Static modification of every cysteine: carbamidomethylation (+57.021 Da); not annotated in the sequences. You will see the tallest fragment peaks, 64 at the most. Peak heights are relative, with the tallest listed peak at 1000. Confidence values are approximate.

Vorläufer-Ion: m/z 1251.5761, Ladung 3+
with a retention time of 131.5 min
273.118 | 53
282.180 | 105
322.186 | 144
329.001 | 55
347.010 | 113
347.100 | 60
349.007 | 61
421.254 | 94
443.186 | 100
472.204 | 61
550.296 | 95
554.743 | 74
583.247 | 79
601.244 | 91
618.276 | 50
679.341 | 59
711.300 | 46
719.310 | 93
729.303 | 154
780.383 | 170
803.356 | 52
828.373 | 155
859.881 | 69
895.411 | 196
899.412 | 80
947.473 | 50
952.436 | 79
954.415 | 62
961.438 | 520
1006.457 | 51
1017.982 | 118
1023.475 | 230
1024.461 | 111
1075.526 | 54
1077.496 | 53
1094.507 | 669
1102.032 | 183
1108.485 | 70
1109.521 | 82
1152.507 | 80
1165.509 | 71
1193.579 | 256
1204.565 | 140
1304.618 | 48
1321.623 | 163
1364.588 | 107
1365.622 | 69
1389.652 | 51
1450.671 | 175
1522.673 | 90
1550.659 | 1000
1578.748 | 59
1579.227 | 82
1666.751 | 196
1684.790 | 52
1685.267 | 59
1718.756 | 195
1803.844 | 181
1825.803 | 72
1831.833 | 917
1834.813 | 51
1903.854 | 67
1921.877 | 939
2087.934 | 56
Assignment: [+42.0106]-ASGQGPGPPRQECGEPALPSASEEQVAQDTEEVFR [firm, 99%]
PTMs: acetylation on the N-terminus; Chemical formula: C156H242N46O60S; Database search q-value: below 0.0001; Protein match: Bcl-2 homologous antagonist/killer (BAK1, Q16611); Residues: 2-36; Protein's organism: Homo sapiens; Observed mass: 3751.706 Da; Stretches of unproven order: A1-G5, P6-R10, G14-E15, P16-A17, P19-A21, S22-E23, F34-R35
Interpreted peaks: 322.186: y2 | 421.254: y3 | 550.296: y4 | 679.341: y5 | 780.383: y6 | 895.411: y7 | 1023.475: y8 | 1094.507: y9 | 1193.579: y10 | 1321.623: y11 | 1450.671: y12 | 1666.751: y14 | 1921.877: y17 | 961.438: y17++ | 1017.982: y18++ | 1102.032: y20++ | 443.186: b5 | 947.473: b10 | 1075.526: b11 | 1204.565: b12 | 1364.588: b13 | 1550.659: b15 | 1718.756: b17 | 859.881: b17++ | 1831.833: b18 | 1365.622: b27++ | 1006.457: y8-NH3 | 1077.496: y9-NH3 | 1304.618: y11-NH3 | 1903.854: y17-H2O | 952.436: y17-H2O++ | 1522.673: a15 | 1803.844: a18 | 273.118: int SGQ | 282.180: int PAL | 347.100: int ECG | 472.204: int PSASE | 601.244: int PSASEE

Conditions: The study's record names Homo sapiens and Mus musculus. The enzyme used for digestion was trypsin. The peptides were measured on Q Exactive.